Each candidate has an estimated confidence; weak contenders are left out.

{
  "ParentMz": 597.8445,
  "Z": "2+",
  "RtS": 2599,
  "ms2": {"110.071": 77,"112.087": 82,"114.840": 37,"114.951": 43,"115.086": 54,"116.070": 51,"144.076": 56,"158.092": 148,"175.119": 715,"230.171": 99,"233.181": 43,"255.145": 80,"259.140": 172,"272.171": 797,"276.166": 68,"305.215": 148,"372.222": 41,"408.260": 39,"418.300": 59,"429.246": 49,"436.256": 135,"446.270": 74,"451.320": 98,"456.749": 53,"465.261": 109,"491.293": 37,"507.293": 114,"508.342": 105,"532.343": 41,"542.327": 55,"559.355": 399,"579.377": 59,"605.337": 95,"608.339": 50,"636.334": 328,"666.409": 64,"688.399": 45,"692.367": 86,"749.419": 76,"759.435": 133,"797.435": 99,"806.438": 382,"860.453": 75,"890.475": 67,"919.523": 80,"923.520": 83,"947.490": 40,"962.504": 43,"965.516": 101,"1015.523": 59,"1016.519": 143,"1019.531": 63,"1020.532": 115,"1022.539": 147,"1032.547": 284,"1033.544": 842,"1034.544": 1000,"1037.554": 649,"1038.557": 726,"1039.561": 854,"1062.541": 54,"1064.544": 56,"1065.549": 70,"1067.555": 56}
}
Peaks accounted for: Imm-R-NH3 = 112.087, y1-NH3 = 158.092, y1 = 175.119, y2-NH3 = 259.140, y2 = 276.166, cleaved tag = 305.215, y3-NH3 = 372.222, a1 = 408.260, y4-NH3 = 429.246, b1 = 436.256, y4 = 446.270, b2 = 507.293, y5-NH3 = 542.327, y5 = 559.355, a3 = 608.339, b3 = 636.334, y6 = 688.399, b4 = 749.419, y7 = 759.435, b5 = 806.438, b6 = 919.523
Shortlist:
1. (+304.21)-MAELGLTR	99%
Elemental formula: C45[13C]7H92N12[15N]2O15S
Mass error: -1.5 ppm
Explained intensity: 30%
Protein's organism: Homo sapiens
Neutral mass: 1193.674 Da

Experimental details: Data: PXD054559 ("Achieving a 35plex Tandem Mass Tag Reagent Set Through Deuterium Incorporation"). The sample was prepared from Homo sapiens. The sample: material: cells. The proteins were cleaved with trypsin. Tandem mass spectra were obtained by HCD.